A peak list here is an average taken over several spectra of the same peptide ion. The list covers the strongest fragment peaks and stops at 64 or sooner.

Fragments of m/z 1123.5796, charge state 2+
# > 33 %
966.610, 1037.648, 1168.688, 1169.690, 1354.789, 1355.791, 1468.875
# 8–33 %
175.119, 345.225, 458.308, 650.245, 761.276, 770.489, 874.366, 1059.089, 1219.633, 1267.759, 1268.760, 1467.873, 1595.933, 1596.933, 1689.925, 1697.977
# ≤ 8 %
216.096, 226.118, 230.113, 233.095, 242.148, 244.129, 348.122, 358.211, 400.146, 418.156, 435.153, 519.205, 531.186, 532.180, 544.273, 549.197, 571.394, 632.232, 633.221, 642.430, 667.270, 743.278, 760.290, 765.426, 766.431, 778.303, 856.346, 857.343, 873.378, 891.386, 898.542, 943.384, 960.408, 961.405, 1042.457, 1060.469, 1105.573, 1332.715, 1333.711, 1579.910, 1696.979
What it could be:
1) MTDSNTQ(deam)LSVMAPVGAALLGLR	0.95
PTMs: deamidation on Q7; Molecular formula: C95H164N26O32S2; Bond coverage: 17 of 21; Protein: Regulator of nucleoside diphosphate kinase (rnk, P0AFW4); Species: Escherichia coli
Marked peaks:
* 175.119 = y1
* 216.096 = int NT
* 233.095 = b2
* 345.225 = y3
* 348.122 = b3
* 418.156 = int TDSN
* 435.153 = b4
* 458.308 = y4
* 531.186 = b5-18
* 549.197 = b5
* 571.394 = y5
* 632.232 = b6-18
* 633.221 = b6-17
* 642.430 = y6
* 650.245 = b6
* 761.276 = b7-18
* 770.489 = y8
* 874.366 = b8-18
* 966.610 = y10
* 1037.648 = y11
* 1060.469 = b10-18
* 1168.688 = y12
* 1169.690 = y12 M+1
* 1267.759 = y13
* 1268.760 = y13 M+1
* 1354.789 = y14
* 1355.791 = y14 M+1
* 1467.873 = y15
* 1468.875 = y15 M+1
* 1697.977 = y17

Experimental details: Organism of origin: Escherichia coli. Peptide fragmentation: HCD.